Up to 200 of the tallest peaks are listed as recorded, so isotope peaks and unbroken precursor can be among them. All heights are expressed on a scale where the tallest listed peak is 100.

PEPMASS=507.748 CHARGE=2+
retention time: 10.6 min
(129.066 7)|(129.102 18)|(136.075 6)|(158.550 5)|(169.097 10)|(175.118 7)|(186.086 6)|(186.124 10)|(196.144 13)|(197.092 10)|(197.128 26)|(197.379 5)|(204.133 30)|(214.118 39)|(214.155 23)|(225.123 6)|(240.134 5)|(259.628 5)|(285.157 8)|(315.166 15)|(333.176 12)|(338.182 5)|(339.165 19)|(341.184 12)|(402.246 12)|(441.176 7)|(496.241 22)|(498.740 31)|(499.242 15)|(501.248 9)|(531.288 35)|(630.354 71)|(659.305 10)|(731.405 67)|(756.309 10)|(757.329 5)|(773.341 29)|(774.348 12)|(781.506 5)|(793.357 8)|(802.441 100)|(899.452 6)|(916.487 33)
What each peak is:
y2	204.133
y3	333.176
y4	496.241
y5	659.305
y6	773.341
y1-H2O	129.102
y2-H2O	186.124
y3-H2O	315.166
y6-NH3	756.309
b2-NH3	225.123
b3-H2O	338.182
b3-NH3	339.165
b4-H2O	501.248
b6-H2O	793.357
a2	214.155
precursor-H2O^2	498.740
NYY internal	441.176
imm(Y)	136.075
precursor-H2O^2 iso1	499.242
y6 iso1	774.348
First choice: QINYYEGK - high
Modifications: none
Elemental formula: C46H67N11O15
Theoretical neutral mass: 1013.4818 Da
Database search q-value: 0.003
Source protein: Histidine--tRNA ligase (hisS, A0A4P9C898)
Protein positions: 387-394
Likely also present: VNATVENIR (2+, m/z 508.28): y1 175.118, b2 214.118, b3 285.157, y3 402.246, y4 531.288, y5 630.354, y6 731.405, y7 802.441, y8 916.487

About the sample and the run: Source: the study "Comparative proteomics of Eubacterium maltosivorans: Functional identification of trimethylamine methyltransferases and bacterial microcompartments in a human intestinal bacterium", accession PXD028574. Sample: Eubacterium maltosivorans. Protease for the digest: trypsin. Fragmentation by HCD; spectra measured on Orbitrap Exploris 480.